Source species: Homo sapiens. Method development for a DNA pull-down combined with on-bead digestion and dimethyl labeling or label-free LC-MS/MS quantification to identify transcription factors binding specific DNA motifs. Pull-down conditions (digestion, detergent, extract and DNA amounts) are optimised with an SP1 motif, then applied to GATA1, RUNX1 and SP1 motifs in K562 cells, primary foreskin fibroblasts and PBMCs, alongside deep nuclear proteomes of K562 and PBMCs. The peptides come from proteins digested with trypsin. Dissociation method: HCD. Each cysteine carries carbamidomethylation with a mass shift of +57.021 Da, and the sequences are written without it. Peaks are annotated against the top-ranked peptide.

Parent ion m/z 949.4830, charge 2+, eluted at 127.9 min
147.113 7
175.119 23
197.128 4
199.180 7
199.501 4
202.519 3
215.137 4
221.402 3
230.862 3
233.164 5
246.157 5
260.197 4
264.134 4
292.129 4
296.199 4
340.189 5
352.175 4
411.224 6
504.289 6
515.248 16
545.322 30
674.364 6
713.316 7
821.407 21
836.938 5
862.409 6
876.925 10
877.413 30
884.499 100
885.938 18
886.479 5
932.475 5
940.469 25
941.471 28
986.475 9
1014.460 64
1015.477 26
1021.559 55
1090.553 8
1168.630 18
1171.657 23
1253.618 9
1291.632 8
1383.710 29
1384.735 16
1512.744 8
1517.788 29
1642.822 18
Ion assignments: y1 +R at 175.119; y2 +A at 246.157; y4 +WL at 545.322; y5 +E at 674.364; y7 +PL at 884.499; y8 +H at 1021.559; y9 +F at 1168.630; y11 +SQ at 1383.710; y12 +E at 1512.744; y13^2 +E at 821.407; b4 at 515.248; b7 +SQF at 877.413; b8 +H at 1014.460; y14-NH3^2 at 876.925; b6-NH3 at 713.316; a8 at 986.475; precursor-H2O^2 at 940.469; internal PLE at 340.189
ID: KQEESQFHPLEWLAR
Conf.: 99%
Mods: none
Elemental formula: C86H128N24O25
Monoisotopic mass: 1896.9482 Da
Intensity explained: 63%
Protein match: E3 ubiquitin-protein ligase RNF213 (RNF213, Q63HN8)